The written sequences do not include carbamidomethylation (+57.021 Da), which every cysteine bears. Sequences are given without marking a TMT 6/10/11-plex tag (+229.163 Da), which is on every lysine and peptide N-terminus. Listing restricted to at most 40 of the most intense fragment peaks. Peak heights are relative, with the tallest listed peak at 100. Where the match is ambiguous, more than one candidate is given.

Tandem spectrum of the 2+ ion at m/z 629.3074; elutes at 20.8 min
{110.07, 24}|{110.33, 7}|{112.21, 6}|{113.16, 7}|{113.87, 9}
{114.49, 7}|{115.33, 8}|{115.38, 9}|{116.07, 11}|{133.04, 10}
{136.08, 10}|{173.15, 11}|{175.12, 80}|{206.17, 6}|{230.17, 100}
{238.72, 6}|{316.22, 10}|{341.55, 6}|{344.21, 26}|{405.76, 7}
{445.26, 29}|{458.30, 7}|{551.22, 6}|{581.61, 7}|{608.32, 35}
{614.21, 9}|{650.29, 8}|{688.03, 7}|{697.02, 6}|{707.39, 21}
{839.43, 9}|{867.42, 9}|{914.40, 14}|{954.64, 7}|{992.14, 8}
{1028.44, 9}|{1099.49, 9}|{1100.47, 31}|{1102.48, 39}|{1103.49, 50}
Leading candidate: NTYVCSER
Est. probability: 99%
PTMs: only the fixed ones
Molecular formula: C49[13C]4H85N14[15N]O18S
Bonds covered: 6 of 7
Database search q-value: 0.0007
Source protein: MAP/microtubule affinity-regulating kinase 3 (Mark3, Q8VHF0)
Protein's organism: Rattus norvegicus
Residues whose order the peaks leave open: S6-E7
Ion assignments: {"175.12": "y1 +R", "551.22": "y4 +CSE", "650.29": "y5 +V", "914.40": "y7 +TY", "344.21": "b1 +N", "445.26": "b2 +T", "608.32": "b3 +Y", "707.39": "b4 +V", "867.42": "b5 +C", "316.22": "a1", "839.43": "a5", "133.04": "imm C(cam)", "136.08": "imm Y", "230.17": "whole tag"}

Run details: Sample organism: Rattus norvegicus. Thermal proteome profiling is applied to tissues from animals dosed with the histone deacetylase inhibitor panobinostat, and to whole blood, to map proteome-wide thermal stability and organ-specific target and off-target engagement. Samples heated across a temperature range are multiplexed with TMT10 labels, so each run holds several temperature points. Peptides were produced with trypsin as the protease. For these measurements the instrument was Q Exactive and fragmentation was done by HCD.